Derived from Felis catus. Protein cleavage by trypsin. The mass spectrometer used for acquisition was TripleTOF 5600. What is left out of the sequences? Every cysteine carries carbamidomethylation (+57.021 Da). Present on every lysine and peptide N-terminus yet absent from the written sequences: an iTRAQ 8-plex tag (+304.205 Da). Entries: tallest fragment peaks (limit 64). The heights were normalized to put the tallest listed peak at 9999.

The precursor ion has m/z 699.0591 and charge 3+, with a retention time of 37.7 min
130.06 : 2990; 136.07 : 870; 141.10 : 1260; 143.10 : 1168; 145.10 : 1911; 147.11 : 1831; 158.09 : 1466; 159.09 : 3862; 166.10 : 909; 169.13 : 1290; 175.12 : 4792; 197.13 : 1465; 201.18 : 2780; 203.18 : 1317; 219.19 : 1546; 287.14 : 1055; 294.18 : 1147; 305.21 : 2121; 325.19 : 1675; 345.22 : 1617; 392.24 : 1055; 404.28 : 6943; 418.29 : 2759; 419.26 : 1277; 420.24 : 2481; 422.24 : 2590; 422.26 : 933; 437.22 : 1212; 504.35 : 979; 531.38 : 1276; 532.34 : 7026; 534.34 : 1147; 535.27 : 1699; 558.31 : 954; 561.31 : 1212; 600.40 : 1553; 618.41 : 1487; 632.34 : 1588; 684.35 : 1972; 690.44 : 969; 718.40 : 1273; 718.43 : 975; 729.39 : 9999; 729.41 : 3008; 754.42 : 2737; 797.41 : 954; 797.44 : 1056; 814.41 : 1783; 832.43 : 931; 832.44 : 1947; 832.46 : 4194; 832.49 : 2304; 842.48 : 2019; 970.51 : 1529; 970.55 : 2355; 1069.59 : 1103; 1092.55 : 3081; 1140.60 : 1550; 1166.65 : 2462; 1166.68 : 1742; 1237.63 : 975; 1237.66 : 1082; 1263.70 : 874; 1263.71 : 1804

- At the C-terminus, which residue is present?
  Arginine, written R.

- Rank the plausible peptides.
  VQWNPPVQLPASEGLR - 0.99

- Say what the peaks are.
  y1+ 175.12
y3+ 345.22
y5+ 561.31
y6+ 632.34
y7+ 729.39
y8+ 842.48
y9+ 970.55
y10+ 1069.59
y11+ 1166.65
y12+ 1263.70
b1+ 404.28
b2+ 532.34
b3+ 718.43
b4+ 832.46
y1-NH3+ 158.09
a2+ 504.35
int. PV-CO 169.13
int. PV 197.13
int. PVQ 325.19
int. PPVQ 422.24
imm W 159.09
intact tag 305.21

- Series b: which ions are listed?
  b1, b2, b3 and b4.